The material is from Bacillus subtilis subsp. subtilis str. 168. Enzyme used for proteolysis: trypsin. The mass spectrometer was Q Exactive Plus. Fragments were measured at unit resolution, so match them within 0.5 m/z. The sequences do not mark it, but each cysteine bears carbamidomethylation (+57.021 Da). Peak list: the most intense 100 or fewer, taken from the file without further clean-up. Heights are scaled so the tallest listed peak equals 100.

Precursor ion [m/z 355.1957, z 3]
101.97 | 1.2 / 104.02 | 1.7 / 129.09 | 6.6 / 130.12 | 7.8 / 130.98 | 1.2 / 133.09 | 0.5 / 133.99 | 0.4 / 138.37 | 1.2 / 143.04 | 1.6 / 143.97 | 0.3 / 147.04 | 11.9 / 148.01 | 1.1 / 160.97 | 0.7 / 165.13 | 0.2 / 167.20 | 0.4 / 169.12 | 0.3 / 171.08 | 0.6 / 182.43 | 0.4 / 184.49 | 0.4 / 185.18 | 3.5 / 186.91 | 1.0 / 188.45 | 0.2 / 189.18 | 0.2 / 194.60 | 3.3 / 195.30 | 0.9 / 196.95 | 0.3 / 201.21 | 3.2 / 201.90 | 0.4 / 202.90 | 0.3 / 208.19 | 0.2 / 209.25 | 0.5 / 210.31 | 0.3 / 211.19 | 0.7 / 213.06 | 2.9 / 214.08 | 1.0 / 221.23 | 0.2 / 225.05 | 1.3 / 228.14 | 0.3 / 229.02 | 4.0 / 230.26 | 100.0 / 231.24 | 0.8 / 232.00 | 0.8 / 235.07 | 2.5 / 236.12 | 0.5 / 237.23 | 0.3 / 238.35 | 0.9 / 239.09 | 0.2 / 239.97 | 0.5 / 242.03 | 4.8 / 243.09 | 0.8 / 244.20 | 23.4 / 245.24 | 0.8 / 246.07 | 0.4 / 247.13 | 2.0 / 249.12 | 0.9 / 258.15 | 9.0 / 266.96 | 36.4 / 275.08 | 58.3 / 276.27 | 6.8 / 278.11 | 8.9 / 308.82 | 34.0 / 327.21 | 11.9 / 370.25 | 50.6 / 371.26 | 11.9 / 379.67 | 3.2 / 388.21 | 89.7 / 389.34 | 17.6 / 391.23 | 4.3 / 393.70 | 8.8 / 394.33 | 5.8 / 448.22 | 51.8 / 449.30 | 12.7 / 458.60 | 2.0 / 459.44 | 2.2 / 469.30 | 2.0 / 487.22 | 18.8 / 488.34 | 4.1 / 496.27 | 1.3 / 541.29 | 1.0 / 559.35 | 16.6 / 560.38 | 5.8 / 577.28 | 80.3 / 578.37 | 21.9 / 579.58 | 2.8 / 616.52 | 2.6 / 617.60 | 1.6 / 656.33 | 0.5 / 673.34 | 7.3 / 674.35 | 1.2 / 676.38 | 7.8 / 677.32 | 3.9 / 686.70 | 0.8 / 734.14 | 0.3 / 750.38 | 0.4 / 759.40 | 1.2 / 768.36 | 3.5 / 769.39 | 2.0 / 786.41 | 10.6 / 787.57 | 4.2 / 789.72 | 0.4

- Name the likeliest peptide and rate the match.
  {"HHIVEGLMK": "firm"}

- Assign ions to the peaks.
  y1 147.04 | y2 278.11 | y3 391.23 | y4 448.22 | y5 577.28 | y6 676.38 | b2 275.08 | b3 388.21 | b3(2+) 194.60 | b4 487.22 | b4(2+) 244.20 | b5(2+) 308.82 | b6 673.34 | b7 786.41 | b7(2+) 393.70 | b8(2+) 459.44 | y1-H2O 129.09 | y1-NH3 130.12 | b3-H2O 370.25 | b4-H2O(2+) 235.07 | b7-H2O 768.36 | b3-H2O isotope 371.26 | b3 isotope 389.34 | y4 isotope 449.30 | b4 isotope 488.34 | y5 isotope 578.37 | b6 isotope 674.35 | y6 isotope 677.32 | b7-H2O isotope 769.39 | b7 isotope 787.57

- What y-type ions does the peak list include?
  y1, y2, y3, y4, y5 and y6.

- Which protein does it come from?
  DNA topoisomerase 4 subunit A (parC, Q45066), residues 375 to 383.

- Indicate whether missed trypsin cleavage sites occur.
  Zero.

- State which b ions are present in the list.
  b2, b3, b4, b5, b6, b7 and b8.